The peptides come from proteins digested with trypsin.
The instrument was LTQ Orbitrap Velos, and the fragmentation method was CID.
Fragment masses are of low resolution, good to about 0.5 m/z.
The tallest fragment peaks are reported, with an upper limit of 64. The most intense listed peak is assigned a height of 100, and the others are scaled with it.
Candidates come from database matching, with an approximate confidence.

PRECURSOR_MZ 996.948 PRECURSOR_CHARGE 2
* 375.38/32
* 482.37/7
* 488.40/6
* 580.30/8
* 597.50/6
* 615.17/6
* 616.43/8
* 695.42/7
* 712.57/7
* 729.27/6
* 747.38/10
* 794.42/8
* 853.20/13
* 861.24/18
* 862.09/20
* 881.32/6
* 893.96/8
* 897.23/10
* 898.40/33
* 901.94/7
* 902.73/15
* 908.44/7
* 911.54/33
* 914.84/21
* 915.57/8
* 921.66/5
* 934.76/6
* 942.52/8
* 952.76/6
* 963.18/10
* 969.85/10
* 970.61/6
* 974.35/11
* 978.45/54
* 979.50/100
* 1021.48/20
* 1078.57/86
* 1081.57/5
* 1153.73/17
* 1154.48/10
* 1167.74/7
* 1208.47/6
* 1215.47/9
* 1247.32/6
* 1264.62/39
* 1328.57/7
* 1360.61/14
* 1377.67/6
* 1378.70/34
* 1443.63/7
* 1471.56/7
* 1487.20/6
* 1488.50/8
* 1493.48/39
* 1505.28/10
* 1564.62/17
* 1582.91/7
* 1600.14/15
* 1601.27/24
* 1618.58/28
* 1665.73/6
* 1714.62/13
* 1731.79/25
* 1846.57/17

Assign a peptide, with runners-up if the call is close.
GNVGTADNWGC(cam)NMQIIDK (99%)

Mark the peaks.
375.38  y3
488.40  y4
616.43  y5
747.38  y6
861.24  y7
1021.48  y8
1078.57  y9
1264.62  y10
1378.70  y11
1493.48  y12
1564.62  y13
1665.73  y14
862.09  y15 2+
911.54  y16 2+
615.17  b7
729.27  b8
915.57  b9
1377.67  b13
1618.58  b15
1731.79  b16
1846.57  b17
482.37  b6-H2O
897.23  b9-H2O
898.40  b9-NH3
1488.50  b14-NH3
1714.62  b16-NH3
1360.61  y11-H2O or b13-NH3

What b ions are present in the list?
b7, b8, b9, b13, b15, b16 and b17.

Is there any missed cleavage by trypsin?
The peptide contains none.

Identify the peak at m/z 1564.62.
The m/z 1564.62 peak is y13, meaning the last 13 residues (ADNWGCNMQIIDK), charge 1+.

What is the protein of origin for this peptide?
Allergen Asp f 4 like protein (HYQ45_000607, A0A8I3AXF4), residues 108 to 125; the same sequence is also encoded elsewhere (other genes: 4).